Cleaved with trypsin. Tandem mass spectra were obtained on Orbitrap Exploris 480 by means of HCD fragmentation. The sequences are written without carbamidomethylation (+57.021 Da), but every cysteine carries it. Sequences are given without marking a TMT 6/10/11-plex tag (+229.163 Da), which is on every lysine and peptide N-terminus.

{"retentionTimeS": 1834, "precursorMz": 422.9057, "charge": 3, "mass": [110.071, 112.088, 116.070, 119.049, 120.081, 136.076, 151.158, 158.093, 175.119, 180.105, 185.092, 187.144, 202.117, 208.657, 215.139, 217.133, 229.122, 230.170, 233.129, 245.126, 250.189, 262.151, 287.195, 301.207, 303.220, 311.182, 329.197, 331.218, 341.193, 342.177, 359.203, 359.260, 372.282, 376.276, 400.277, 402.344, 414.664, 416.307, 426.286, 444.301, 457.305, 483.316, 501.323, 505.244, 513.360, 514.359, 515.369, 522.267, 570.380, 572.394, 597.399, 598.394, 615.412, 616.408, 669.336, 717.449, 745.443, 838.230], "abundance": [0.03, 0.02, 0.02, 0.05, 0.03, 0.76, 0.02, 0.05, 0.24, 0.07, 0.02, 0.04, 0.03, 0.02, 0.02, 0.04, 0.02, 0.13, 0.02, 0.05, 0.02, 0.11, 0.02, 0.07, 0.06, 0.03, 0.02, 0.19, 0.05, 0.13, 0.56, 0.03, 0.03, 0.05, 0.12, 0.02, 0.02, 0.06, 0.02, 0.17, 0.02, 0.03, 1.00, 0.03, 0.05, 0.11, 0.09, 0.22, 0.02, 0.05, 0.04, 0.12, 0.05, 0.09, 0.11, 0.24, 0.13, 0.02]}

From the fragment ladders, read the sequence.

The neutral mass calculated from the precursor m/z 422.9057 and charge 3+ is 1265.695 Da.

y series, C-terminal residue first, counted from water plus a proton (19.018):
y1 175.119: +156.101 = R
y2 262.151: +87.032 = S
y3 359.203: +97.052 = P
y4 522.267: +163.064 = Y
y5 669.336: +147.069 = F
Delta (MH+ - last y): 597.37 = an unassigned stretch

b ions read from the N-terminal end; the starting point is a proton (1.007):
b1 331.218: +330.211 = T with the terminal +229.16
b2 444.301: +113.083 = L/I
b3 501.323: +57.022 = G
b5 745.443: +244.120 = tentatively F + P, or L/I + M, order unknown

Joining the ladders at b 501.323 and y 669.336: 97.05 = P

The peptide assignment is TLGPFYPSR, for which the calculated mass is 1265.697 Da. The mass differences alone cannot distinguish L from I.

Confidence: near certain
What each peak is:
mz,ion
175.119,y1
262.151,y2
359.203,y3
180.105,y3^2
522.267,y4
669.336,y5
331.218,b1
444.301,b2
501.323,b3
745.443,b5
158.093,y1-NH3
245.126,y2-NH3
341.193,y3-H2O
342.177,y3-NH3
505.244,y4-NH3
483.316,b3-H2O
303.220,a1
416.307,a2
717.449,a5
185.092,int PS
112.088,imm(R-NH3)
120.081,imm(F)
136.076,imm(Y)
230.170,whole tag